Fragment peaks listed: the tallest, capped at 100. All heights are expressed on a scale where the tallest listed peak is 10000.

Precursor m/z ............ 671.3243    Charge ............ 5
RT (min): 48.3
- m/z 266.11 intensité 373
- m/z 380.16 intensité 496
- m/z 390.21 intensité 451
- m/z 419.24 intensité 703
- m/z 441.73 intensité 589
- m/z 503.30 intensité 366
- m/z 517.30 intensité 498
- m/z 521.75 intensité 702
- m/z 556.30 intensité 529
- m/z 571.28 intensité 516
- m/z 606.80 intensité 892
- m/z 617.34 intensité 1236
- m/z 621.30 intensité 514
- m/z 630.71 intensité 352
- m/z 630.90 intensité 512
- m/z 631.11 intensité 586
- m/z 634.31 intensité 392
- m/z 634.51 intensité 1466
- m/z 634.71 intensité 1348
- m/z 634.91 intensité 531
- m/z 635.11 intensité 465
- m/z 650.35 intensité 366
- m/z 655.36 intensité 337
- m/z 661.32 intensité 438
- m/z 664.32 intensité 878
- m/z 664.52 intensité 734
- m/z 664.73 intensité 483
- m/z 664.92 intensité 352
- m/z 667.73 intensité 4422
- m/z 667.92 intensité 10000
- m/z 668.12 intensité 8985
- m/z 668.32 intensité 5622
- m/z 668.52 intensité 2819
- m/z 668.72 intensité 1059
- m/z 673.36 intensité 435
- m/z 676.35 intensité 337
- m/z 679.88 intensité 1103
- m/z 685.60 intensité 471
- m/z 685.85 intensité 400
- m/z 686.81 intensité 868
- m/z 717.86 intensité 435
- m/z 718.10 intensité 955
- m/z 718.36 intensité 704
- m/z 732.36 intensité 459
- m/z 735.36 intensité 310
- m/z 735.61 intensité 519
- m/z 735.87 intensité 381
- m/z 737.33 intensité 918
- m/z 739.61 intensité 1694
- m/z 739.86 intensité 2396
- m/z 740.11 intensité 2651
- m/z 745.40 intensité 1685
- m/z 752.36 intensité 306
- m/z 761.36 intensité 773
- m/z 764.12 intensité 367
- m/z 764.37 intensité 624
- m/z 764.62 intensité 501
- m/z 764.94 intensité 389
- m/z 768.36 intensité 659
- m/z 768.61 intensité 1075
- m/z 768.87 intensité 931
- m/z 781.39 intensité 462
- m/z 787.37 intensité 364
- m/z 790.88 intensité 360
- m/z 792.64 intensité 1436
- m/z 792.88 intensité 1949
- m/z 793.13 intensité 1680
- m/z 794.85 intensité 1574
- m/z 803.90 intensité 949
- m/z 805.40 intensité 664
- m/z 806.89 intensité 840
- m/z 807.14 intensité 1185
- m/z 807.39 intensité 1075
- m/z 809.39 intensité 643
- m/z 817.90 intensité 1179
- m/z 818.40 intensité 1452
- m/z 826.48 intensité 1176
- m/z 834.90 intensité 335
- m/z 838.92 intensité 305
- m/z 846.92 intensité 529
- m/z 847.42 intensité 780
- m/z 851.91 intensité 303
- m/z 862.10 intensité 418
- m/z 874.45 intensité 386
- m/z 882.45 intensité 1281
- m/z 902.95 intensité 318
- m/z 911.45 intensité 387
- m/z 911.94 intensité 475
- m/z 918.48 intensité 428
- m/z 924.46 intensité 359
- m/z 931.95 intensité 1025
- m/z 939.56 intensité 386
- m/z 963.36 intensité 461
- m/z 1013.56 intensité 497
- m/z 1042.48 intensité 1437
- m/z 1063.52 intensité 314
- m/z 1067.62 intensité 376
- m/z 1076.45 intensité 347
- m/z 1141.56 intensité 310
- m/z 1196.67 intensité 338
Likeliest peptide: QGPDSERGGEAARLNLLDTC[Carbamidomethyl]AVC[Carbamidomethyl]HQNIQSR
Chance of being right: 0.90
Formula: C134H222N48O49S2
Calculated monoisotopic mass: 3351.5797 Da
Explained intensity: 50%
Bond coverage: 11 of 29
Protein: Transcription intermediary factor 1-alpha (TRIM24, O15164)
Species: Homo sapiens
Stretches of unproven order: Q1-L17, Q28-R30
What each peak is:
mz,ion
266.11,b3-NH3
380.16,b4-H2O
390.21,y3
441.73,y7^2
503.30,y4
521.75,y8^2
571.28,y9^2
606.80,y10^2
617.34,y5
667.73,prec-H2O^5
667.92,prec-NH3^5
668.12,prec-NH3^5 13C
668.32,prec-NH3^5 13C2
668.52,prec-NH3^5 13C3
686.81,y11^2
737.33,y12^2
745.40,y6
761.36,b15-NH3^2
794.85,y13^2
817.90,b16-NH3^2
818.40,b16-NH3^2 13C
874.45,b17-NH3^2
882.45,y7
931.95,b18-NH3^2
1042.48,y8
1141.56,y9

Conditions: Material from Homo sapiens was analysed. Experimental condition: strain: U2OS; treatment: hydroxyurea; time: 24 h; extract: His10-SUMO-2 conjugate purification (denaturing). Proteolysis: trypsin. Frag. method: HCD.